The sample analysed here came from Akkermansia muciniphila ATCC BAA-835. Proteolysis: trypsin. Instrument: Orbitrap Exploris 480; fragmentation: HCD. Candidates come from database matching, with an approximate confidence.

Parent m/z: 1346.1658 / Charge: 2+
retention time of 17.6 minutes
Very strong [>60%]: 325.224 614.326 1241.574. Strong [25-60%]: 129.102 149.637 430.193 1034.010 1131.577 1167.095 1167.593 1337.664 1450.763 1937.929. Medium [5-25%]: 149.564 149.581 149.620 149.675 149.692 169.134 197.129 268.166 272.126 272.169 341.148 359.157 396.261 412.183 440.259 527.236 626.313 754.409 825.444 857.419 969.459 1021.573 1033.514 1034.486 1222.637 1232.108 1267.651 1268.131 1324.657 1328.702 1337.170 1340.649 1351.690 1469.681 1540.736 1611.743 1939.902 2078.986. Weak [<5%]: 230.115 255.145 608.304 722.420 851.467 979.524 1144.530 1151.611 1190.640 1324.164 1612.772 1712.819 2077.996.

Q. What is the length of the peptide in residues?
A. The peptide is 27 residues long.

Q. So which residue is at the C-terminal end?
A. Arginine, written R.

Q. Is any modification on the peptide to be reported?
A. No.

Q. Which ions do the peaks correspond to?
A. y(2) (272.169), y(4) (440.259), y(6) (614.326), y(8) (857.419), y(11) (1144.530), y(12) (1241.574), y(13) (1340.649), y(14) (1469.681), y(15) (1540.736), y(16) (1611.743), y(17) (1712.819), y(19) (1937.929), y(19)²⁺ (969.459), y(20)²⁺ (1033.514), y(22)²⁺ (1131.577), y(23)²⁺ (1167.095), b(3) (230.115), b(4) (359.157), b(5) (430.193), b(6) (527.236), b(7) (626.313), b(8) (754.409), b(9) (851.467), b(10) (979.524), b(12) (1151.611), b(13) (1222.637), b(14) (1351.690), b(15) (1450.763), b(21) (2077.996), y(2)-NH3 (255.145), b(4)-H2O (341.148), b(5)-H2O (412.183), b(7)-H2O (608.304), parent-H2O²⁺ (1337.170), parent-NH3²⁺ (1337.664), int. PV-CO (169.134), int. PV (197.129), int. APV (268.166), int. AAE (272.126), int. PVK (325.224), int. APVK (396.261), y(20)²⁺ isotope (1034.010), y(23)²⁺ isotope (1167.593), b(21) isotope (2078.986)

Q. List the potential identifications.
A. SAAEAPVKPQTAAEVPGTEQDSSPAPR
Confidence in the match: 0.99
Runners-up: none

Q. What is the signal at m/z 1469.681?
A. The m/z 1469.681 peak is y(14), meaning the last 14 residues (EVPGTEQDSSPAPR), charge 1+.

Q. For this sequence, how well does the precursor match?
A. Theoretical m/z 1346.1647; mass error +0.9 ppm.

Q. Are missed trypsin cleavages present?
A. No missed cleavages.

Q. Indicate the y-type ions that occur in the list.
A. y2, y4, y6, y8, y11, y12, y13, y14, y15, y16, y17, y19, y20, y22 and y23.